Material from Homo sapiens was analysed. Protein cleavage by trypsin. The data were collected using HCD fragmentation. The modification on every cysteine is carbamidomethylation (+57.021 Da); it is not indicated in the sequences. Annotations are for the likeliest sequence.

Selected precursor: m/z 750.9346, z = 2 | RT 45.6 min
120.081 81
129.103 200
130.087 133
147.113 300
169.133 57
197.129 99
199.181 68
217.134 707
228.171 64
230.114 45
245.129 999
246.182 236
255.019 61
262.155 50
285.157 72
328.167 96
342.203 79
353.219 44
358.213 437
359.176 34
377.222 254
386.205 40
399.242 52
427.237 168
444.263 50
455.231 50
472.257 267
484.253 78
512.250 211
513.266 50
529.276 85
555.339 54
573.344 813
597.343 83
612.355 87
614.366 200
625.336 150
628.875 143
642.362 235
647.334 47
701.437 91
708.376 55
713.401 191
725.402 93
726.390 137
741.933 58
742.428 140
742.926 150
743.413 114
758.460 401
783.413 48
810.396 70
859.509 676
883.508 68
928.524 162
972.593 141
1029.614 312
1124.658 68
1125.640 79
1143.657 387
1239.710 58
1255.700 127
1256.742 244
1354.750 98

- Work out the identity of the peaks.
  147.113 is y1 +K, 246.182 is y2 +V, 377.222 is y3 +M, 573.344 is y5 +PV, 701.437 is y6 +K, 758.460 is y7 +G, 859.509 is y8 +T, 972.593 is y9 +L, 1029.614 is y10 +G, 1143.657 is y11 +N, 1256.742 is y12 +L, 628.875 is y12²⁺, 245.129 is b2 +PF, 358.213 is b3 +L, 472.257 is b4 +N, 529.276 is b5 +G, 642.362 is b6 +L, 743.413 is b7 +T, 928.524 is b9 +GK, 1124.658 is b11 +PV, 1354.750 is b13 +MV, 129.103 is y1-H2O, 130.087 is y1-NH3, 228.171 is y2-H2O, 1125.640 is y11-H2O, 1239.710 is y12-NH3, 455.231 is b4-NH3, 512.250 is b5-NH3, 625.336 is b6-NH3, 725.402 is b7-H2O, 726.390 is b7-NH3, 217.134 is a2, 444.263 is a4, 614.366 is a6, 741.933 is precursor-H2O²⁺, 742.428 is precursor-NH3²⁺, 169.133 is int. PV-CO, 197.129 is int. PV, 285.157 is int. LNG, 328.167 is int. PVM, 386.205 is int. NGLT, 427.237 is int. PVMV, 120.081 is imm(F), 742.926 is precursor-NH3²⁺ isotope

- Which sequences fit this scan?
  PFLNGLTGKPVMVK [almost certain]

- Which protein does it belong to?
  Small nuclear ribonucleoprotein F (SNRPF, P62306), residues 9 to 22.